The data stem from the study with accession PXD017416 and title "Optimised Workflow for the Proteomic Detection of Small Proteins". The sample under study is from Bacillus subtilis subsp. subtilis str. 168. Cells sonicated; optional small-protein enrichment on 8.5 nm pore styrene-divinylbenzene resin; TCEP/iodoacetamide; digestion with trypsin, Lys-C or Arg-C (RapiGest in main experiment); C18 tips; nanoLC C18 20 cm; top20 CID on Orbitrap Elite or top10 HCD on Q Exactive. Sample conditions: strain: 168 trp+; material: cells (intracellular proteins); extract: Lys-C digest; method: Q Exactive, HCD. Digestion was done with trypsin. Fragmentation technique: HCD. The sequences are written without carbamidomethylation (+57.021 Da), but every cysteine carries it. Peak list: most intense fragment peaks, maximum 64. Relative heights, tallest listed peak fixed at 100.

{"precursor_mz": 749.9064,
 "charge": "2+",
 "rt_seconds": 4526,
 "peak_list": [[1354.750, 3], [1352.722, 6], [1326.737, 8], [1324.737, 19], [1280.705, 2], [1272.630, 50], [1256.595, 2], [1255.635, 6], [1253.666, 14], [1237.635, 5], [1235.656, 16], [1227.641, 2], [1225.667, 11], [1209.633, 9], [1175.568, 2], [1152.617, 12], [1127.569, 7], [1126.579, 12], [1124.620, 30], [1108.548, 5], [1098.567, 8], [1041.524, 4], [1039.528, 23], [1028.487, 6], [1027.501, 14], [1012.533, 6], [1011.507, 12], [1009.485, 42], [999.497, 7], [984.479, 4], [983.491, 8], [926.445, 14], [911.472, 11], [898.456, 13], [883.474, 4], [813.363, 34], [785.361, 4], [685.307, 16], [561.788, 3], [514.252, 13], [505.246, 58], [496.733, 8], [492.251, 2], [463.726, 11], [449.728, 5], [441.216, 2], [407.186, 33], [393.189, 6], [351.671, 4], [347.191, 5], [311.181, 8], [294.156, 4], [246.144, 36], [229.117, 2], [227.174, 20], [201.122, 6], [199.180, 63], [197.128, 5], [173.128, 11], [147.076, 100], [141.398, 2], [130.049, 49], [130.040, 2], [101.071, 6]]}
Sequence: LLPGRMGGEQITVQ (secure, 99%)
Modifications: none; Monoisotopic mass: 1497.7973 Da; Mass error: +0.6 ppm; Explained intensity: 55%; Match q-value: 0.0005; Protein match: Large ribosomal subunit protein uL3 (rplC, P42920); Residues: 159-172
Fragment annotation: 147.076 = y1, 246.144 = y2, 347.191 = y3, 1175.568 = y11, 1272.630 = y12, 227.174 = b2, 911.472 = b9, 1039.528 = b10, 1152.617 = b11, 1253.666 = b12, 1352.722 = b13, 130.049 = y1-NH3, 229.117 = y2-NH3, 1235.656 = b12-H2O, 199.180 = a2, 883.474 = a9, 1124.620 = a11, 1225.667 = a12, 1324.737 = a13, 173.128 = internal-TV-CO, 201.122 = internal-TV, 311.181 = internal-PGR, 101.071 = immonium Q